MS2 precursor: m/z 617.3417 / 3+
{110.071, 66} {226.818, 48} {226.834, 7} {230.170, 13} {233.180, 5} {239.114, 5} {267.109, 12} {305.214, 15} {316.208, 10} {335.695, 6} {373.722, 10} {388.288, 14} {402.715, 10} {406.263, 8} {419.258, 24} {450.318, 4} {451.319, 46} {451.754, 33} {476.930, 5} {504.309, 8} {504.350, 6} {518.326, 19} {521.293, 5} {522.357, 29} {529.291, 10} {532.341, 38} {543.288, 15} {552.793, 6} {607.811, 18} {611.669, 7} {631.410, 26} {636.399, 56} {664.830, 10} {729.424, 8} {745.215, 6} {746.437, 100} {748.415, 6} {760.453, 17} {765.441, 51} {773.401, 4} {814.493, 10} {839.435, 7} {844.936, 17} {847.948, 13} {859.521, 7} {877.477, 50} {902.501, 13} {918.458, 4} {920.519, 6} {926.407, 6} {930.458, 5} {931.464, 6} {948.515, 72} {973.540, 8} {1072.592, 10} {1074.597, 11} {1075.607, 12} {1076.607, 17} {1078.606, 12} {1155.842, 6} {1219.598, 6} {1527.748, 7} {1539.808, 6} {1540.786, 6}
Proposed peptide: (+304.21)-NLVDMAHENAK(+304.21), probability 99%
Precursor mass error: +1.1 ppm
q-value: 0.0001
Organism: Bdellovibrio bacteriovorus
Precursor neutral mass: 1849.003 Da
Residues whose order the peaks leave open: none
Peak identities: 110.071 [imm. H], 239.114 [int. HE-CO], 267.109 [int. HE], 305.214 [tag ion], 419.258 [b1], 451.319 [y1], 451.754 [y5++], 504.350 [a2], 522.357 [y2], 532.341 [b2], 543.288 [b7++], 552.793 [y7++], 607.811 [b8++], 611.669 [p-NH3+++], 631.410 [b3], 636.399 [y3], 664.830 [b9++], 746.437 [b4], 748.415 [y4-NH3], 765.441 [y4], 877.477 [b5], 902.501 [y5], 920.519 [a6], 948.515 [b6], 973.540 [y6], 1219.598 [y8]

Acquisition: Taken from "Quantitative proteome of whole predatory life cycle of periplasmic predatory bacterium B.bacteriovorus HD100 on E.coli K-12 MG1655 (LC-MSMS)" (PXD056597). Sampled organism(s): Bdellovibrio bacteriovorus HD100. Conditions of this sample: strain: HD100 and K-12 MG1655; material: cell pellet; genotype: wild type; medium: Ca/HEPES buffer. Protease for the digest: trypsin. The spectra were recorded on Orbitrap Fusion Lumos.